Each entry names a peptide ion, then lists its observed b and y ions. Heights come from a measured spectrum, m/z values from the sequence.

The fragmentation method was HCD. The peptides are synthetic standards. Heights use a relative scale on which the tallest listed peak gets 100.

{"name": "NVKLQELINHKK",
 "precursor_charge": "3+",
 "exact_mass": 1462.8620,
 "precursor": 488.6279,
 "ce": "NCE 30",
 "msms": [[147.113, 43, "y_1"], [214.119, 21, "b_2"], [275.208, 23, "y_2"], [292.182, 6, "b_5++"], [320.200, 13, "y_5++"], [342.214, 26, "b_3"], [356.703, 10, "b_6++"], [376.742, 19, "y_6++"], [412.267, 24, "y_3"], [441.264, 7, "y_7++"], [455.298, 12, "b_4"], [505.293, 14, "y_8++"], [526.310, 77, "y_4"], [561.835, 100, "y_9++"], [583.356, 20, "b_5"], [625.883, 10, "y_10++"], [639.394, 92, "y_5"], [675.417, 25, "y_11++"], [712.399, 59, "b_6"], [752.478, 29, "y_6"], [825.483, 29, "b_7"], [881.520, 34, "y_7"], [1009.579, 11, "y_8"]]}

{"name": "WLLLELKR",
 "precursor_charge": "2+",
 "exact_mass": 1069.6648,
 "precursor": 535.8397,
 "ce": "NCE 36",
 "msms": [[175.119, 17, "y_1"], [273.174, 7, "y_4++"], [300.171, 23, "b_2"], [303.214, 2, "y_2"], [329.716, 3, "y_5++"], [386.258, 3, "y_6++"], [413.255, 4, "b_3"], [416.298, 12, "y_3"], [442.800, 2, "y_7++"], [545.341, 19, "y_4"], [658.425, 40, "y_5"], [771.509, 100, "y_6"], [884.593, 29, "y_7"]]}

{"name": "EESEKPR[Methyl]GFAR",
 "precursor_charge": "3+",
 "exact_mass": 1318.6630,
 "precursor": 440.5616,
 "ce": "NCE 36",
 "msms": [[175.119, 19, "y_1"], [246.156, 2, "y_2"], [259.092, 3, "b_2"], [310.685, 3, "y_5++"], [359.211, 89, "y_6++"], [423.259, 68, "y_7++"], [450.246, 15, "y_4"], [487.780, 29, "y_8++"], [531.296, 100, "y_9++"], [595.817, 16, "y_10++"]]}

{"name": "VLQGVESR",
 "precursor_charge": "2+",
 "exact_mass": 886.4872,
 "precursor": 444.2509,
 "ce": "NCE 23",
 "msms": [[213.160, 46, "b_2"], [262.151, 9, "y_2"], [338.175, 51, "y_6++"], [341.218, 17, "b_3"], [391.194, 13, "y_3"], [394.717, 24, "y_7++"], [398.240, 3, "b_4"], [490.262, 5, "y_4"], [497.308, 2, "b_5"], [547.283, 73, "y_5"], [675.342, 100, "y_6"], [788.426, 9, "y_7"]]}

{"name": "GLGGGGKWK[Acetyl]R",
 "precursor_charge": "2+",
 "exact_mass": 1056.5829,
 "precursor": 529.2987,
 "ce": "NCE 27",
 "msms": [[171.113, 11, "b_2"], [175.119, 9, "y_1"], [228.134, 4, "b_3"], [285.156, 3, "b_4"], [387.224, 9, "y_6++"], [415.735, 17, "y_7++"], [444.246, 100, "y_8++"], [500.788, 15, "y_9++"], [527.294, 4, "b_7"], [531.304, 17, "y_3"], [716.420, 7, "y_5"], [773.442, 12, "y_6"], [830.463, 11, "y_7"], [883.478, 3, "b_9"], [887.485, 40, "y_8"]]}

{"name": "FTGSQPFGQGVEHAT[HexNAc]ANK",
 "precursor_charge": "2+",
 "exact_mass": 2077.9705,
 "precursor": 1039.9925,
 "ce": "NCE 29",
 "msms": [[249.123, 54, "b_2"], [261.156, 34, "y_2"], [306.145, 7, "b_3"], [332.193, 29, "y_3"], [393.177, 29, "b_4"], [521.235, 100, "b_5"], [765.357, 12, "b_7"], [779.878, 10, "y_13++"], [950.437, 26, "b_9"], [973.458, 13, "y_7"], [1106.526, 13, "b_11"], [1372.628, 11, "b_13"], [1558.750, 53, "y_13"]]}

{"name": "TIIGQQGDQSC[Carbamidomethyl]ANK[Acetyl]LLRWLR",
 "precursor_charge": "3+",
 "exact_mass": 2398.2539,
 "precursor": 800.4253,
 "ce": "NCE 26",
 "msms": [[175.119, 1, "y_1"], [215.139, 30, "b_2"], [328.223, 4, "b_3"], [385.245, 1, "b_4"], [606.372, 1, "y_9++"], [641.362, 2, "b_6"], [686.388, 3, "y_10++"], [729.904, 8, "y_11++"], [793.933, 19, "y_12++"], [851.446, 8, "y_13++"], [879.957, 49, "y_14++"], [943.986, 46, "y_15++"], [1008.016, 16, "y_16++"], [1028.501, 7, "b_10"], [1036.526, 100, "y_17++"], [1093.068, 73, "y_18++"]]}

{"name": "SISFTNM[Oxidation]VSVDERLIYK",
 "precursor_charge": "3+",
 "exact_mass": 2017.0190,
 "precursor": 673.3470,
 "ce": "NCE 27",
 "msms": [[147.113, 3, "y_1"], [201.123, 22, "b_2"], [288.155, 6, "b_3"], [310.176, 7, "y_2"], [411.248, 2, "y_6++"], [561.811, 2, "y_9++"], [611.346, 2, "y_10++"], [684.863, 3, "y_11++"], [692.445, 1, "y_5"], [741.885, 10, "y_12++"], [792.409, 26, "y_13++"], [821.488, 4, "y_6"], [865.943, 17, "y_14++"], [909.459, 100, "y_15++"], [936.515, 2, "y_7"], [1122.615, 5, "y_9"], [1221.684, 2, "y_10"]]}

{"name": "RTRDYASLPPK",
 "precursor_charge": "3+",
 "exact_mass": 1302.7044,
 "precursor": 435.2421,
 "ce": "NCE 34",
 "msms": [[147.113, 15, "y_1"], [244.166, 23, "y_2"], [265.146, 12, "b_4++"], [341.218, 13, "y_3"], [346.677, 1, "b_5++"], [382.196, 5, "b_6++"], [425.712, 66, "b_7++"], [482.254, 100, "b_8++"], [529.284, 2, "b_4"], [530.780, 5, "b_9++"], [579.307, 2, "b_10++"], [850.417, 2, "b_7"], [963.501, 1, "b_8"]]}

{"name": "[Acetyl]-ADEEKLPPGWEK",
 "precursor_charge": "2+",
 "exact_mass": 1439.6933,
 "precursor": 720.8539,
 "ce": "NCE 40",
 "msms": [[147.113, 26, "y_1"], [229.082, 47, "b_2"], [276.155, 11, "y_2"], [357.184, 2, "y_6++"], [358.124, 25, "b_3"], [462.235, 9, "y_3"], [487.167, 8, "b_4"], [519.256, 12, "y_4"], [616.309, 46, "y_5"], [664.330, 2, "y_11++"], [713.362, 100, "y_6"], [728.346, 19, "b_6"], [826.446, 3, "y_7"], [954.541, 3, "y_8"]]}